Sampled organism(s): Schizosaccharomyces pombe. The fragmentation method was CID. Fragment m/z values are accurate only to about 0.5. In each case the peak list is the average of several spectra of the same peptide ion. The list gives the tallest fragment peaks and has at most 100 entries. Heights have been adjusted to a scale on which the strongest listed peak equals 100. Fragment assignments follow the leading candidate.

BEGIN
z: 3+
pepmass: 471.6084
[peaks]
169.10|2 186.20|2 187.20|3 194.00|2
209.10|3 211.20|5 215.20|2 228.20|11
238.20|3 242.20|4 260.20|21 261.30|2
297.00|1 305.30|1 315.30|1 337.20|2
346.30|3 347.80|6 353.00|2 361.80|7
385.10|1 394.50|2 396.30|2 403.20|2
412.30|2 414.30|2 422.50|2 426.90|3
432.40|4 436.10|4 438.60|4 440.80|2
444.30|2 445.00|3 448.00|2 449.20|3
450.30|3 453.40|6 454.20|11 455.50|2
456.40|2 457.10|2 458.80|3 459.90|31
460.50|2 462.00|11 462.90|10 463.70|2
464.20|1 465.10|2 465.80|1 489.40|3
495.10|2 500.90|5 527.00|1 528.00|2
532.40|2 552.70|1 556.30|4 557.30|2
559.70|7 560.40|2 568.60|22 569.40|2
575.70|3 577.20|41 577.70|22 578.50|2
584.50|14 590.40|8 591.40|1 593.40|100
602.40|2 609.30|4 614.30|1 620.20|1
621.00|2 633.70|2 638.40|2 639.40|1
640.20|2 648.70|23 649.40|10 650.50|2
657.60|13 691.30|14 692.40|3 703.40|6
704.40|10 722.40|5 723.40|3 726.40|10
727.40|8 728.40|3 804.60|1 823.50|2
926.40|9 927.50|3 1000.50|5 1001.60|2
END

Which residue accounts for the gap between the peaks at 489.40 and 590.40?
The match is threonine (T): gap 101.00, residue mass 101.05.

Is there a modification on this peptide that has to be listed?
No modification to report.

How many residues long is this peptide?
It contains 13 residues.

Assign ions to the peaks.
260.20 is y2 +LK, 489.40 is y4 +ND, 590.40 is y5 +T, 691.30 is y6 +T, 346.30 is y6^2, 1000.50 is y9 +PVL, 500.90 is y9^2, 593.40 is y11^2 +GK, 657.60 is y12^2 +Q, 228.20 is b2 +VQ, 609.30 is b6, 722.40 is b7 +L, 361.80 is b7^2, 412.30 is b8^2 +T, 577.20 is b11^2 +TND, 242.20 is y2-18, 584.50 is y11-18^2, 704.40 is b7-18, 568.60 is b11-18^2, 454.20 is b9-18^2 or b9-17^2, 591.40 is y5 M+1, 692.40 is y6 M+1, 723.40 is b7 M+1, 1001.60 is y9 M+1

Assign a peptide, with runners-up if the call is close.
VQGKPVLTTNDLK
Match confidence: 99%